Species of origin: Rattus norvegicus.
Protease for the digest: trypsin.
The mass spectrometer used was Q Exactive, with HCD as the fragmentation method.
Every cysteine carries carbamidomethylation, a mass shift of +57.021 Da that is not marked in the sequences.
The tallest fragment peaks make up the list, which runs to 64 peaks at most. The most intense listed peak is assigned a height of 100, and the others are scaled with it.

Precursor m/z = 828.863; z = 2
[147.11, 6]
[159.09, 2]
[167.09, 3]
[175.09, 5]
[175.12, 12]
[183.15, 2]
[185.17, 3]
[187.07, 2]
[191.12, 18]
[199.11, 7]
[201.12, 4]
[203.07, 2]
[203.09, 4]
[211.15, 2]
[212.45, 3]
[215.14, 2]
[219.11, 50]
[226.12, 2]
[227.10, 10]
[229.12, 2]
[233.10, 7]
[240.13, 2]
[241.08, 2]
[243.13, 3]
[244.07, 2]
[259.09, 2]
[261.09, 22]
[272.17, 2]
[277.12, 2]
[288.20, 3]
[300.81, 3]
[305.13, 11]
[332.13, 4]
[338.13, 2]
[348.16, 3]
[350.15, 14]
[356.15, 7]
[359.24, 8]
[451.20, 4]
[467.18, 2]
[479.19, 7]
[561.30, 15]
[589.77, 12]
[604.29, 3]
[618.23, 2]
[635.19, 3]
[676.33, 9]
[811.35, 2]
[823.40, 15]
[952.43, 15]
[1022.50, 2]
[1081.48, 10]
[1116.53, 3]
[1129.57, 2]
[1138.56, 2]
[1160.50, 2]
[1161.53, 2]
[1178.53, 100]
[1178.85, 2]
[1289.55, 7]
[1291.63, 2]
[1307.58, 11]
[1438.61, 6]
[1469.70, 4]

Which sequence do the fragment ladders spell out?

The precursor m/z of 828.863 at charge 2+ translates to a neutral mass of 1655.711 Da.

Reading the y ions from the C-terminus, with water plus a proton (19.018) as the start:
y1 175.12: +156.10 = R
y2 288.20: +113.08 = L/I
y3 359.24: +71.04 = A
y5 561.30: +202.06 = a gap, perhaps A + M, or D + S
y6 676.33: +115.03 = D
y7 823.40: +147.07 = F
y8 952.43: +129.03 = E
y9 1081.48: +129.05 = E
y10 1178.53: +97.05 = P
y11 1307.58: +129.05 = E
y12 1438.61: +131.03 = M
The gap from the last y ion to the whole peptide (MH+) is 218.11, which corresponds to a gap, perhaps A + F

b series, read from the N-terminus, beginning at a proton (1.007):
b2 219.11: +218.10 = a gap, perhaps A + F
b3 350.15: +131.04 = M
b4 479.19: +129.04 = E

Combined: <gap 218.10>MEPEEFD<gap 202.06>ALR. These steps give only the mass of each gap. Leu and Ile weigh the same, so both are written L.

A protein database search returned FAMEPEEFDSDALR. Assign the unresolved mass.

218.10 = FA (calculated 218.106)
202.06 = SD (calculated 202.059)
Total: 1655.714 Da calculated, 1655.711 Da from the precursor.

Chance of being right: 0.99
Peaks accounted for: 1178.53 (y(10)), 219.11 (b(2)), 261.09 (int. ME), 191.12 (a(2)), 561.30 (y(5)), 823.40 (y(7)), 952.43 (y(8)), 350.15 (b(3)), 175.12 (y(1)), 589.77 (y(10)++), 1307.58 (y(11)), 227.10 (int. EP), 1081.48 (y(9)), 676.33 (y(6)), 359.24 (y(3)), 233.10 (int. ME-CO), 199.11 (int. EP-CO), 356.15 (int. EPE), 479.19 (b(4)), 1289.55 (y(11)-H2O), 1438.61 (y(12)), 175.09 (int. AM-CO), 451.20 (a(4)), 203.09 (int. AM), 332.13 (int. AME), 288.20 (y(2)), 338.13 (int. EPE-H2O), 187.07 (int. DA), 203.07 (int. DS), 241.08 (int. EE-H2O), 277.12 (int. EF), 259.09 (int. EE)